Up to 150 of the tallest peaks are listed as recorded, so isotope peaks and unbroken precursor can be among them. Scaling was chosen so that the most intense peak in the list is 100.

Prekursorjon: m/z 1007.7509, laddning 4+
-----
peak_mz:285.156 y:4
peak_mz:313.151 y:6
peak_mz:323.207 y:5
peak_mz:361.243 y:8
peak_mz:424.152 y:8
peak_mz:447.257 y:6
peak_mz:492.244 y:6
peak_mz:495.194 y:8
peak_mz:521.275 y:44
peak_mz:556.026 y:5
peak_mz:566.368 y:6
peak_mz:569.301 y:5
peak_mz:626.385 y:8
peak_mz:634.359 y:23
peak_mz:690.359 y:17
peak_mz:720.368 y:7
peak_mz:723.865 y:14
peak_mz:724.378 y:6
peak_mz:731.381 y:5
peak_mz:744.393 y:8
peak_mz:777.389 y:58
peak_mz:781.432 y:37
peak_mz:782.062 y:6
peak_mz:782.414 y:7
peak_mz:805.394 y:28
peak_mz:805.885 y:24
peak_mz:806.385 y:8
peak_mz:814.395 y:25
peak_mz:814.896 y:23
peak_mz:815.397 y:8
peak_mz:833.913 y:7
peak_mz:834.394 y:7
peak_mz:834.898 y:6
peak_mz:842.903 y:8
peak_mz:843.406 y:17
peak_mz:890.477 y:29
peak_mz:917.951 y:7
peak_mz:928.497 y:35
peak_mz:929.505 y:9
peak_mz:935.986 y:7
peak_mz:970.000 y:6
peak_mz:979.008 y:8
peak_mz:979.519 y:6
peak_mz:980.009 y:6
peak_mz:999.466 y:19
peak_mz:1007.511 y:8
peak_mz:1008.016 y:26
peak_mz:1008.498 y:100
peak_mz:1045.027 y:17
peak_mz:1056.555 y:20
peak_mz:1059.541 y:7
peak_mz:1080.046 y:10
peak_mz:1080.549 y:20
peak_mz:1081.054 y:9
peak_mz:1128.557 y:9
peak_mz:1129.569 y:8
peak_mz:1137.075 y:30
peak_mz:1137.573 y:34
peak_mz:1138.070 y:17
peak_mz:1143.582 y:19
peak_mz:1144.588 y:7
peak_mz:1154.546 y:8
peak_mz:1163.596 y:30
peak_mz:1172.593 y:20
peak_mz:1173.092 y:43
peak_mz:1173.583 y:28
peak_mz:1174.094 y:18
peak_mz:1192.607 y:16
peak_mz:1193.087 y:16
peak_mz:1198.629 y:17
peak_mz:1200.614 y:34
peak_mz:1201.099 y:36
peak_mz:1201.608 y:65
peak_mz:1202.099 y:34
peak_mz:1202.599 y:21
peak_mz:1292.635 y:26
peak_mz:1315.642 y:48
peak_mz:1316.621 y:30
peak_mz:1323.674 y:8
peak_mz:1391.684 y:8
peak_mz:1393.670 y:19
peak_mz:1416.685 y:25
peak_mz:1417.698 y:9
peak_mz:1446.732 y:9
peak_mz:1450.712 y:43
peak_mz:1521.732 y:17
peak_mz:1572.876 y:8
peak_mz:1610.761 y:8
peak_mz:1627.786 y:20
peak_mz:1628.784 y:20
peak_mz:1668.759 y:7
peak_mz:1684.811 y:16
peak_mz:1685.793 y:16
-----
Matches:
- TFKDENFKLSHVGPGVLSMANAGPNTN(deam)GSQFFIC(cam)TIK [90%]
Modified residues: deamidation on N27 and carbamidomethylation on C34; Elemental formula: C179H275N47O55S2; Calculated mass: 4026.9608 Da; Mass error: +3.4 ppm; Bond coverage: 17 of 36; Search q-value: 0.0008; Species: Arabidopsis thaliana; Neutral mass: 4026.974 Da; Order not fixed by the main ion series: T1-D4, E5-V12, G13-S18, M19-A20, P24-N25, T35-K37
Assigned peaks: y(3) +TIK 361.243 | y(4) +C(cam) 521.275 | y(5) +I 634.359 | y(6) +F 781.432 | y(7) +F 928.497 | y(8) +Q 1056.555 | y(9) +S 1143.582 | y(10) +G 1200.614 | y(11) +N(deam) 1315.642 | y(12) +T 1416.685 | y(14) +PN 1627.786 | y(14) 2+ 814.395 | y(15) +G 1684.811 | y(15) 2+ 842.903 | b(4) 492.244 | b(12) 1446.732 | b(12) 2+ 723.865 | b(18) 2+ 979.008 | b(20) 2+ +MA 1080.046 | b(20) 3+ 720.368 | b(21) 2+ +N 1137.075 | b(22) 2+ +A 1172.593 | b(22) 3+ 782.062 | b(23) 2+ +G 1201.099 | y(14)-NH3 1610.761 | y(14)-H2O 2+ 805.394 | y(14)-NH3 2+ 805.885 | y(15)-H2O 2+ 833.913 | y(15)-NH3 2+ 834.394 | b(10)-H2O 1192.607 | b(18)-H2O 2+ 970.000 | b(21)-NH3 2+ 1128.557 | b(22)-H2O 2+ 1163.596 | internal-PNT 313.151 | y(14)-NH3 2+ M+1 806.385 | y(14) 2+ M+1 814.896 | y(14) 2+ M+2 815.397 | y(15)-NH3 2+ M+1 834.898 | y(7) M+1 929.505 | b(20) 2+ M+1 1080.549 | b(20) 2+ M+2 1081.054 | b(21) 2+ M+1 1137.573 | b(21) 2+ M+2 1138.070 | y(9) M+1 1144.588 | b(22) 2+ M+1 1173.092 | b(23) 2+ M+1 1201.608 | y(12) M+1 1417.698 | y(14) M+1 1628.784

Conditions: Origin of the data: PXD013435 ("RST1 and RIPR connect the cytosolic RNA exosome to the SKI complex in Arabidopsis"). The sample is from Arabidopsis thaliana. Proteolysis was carried out with trypsin. The spectra were recorded on Q Exactive.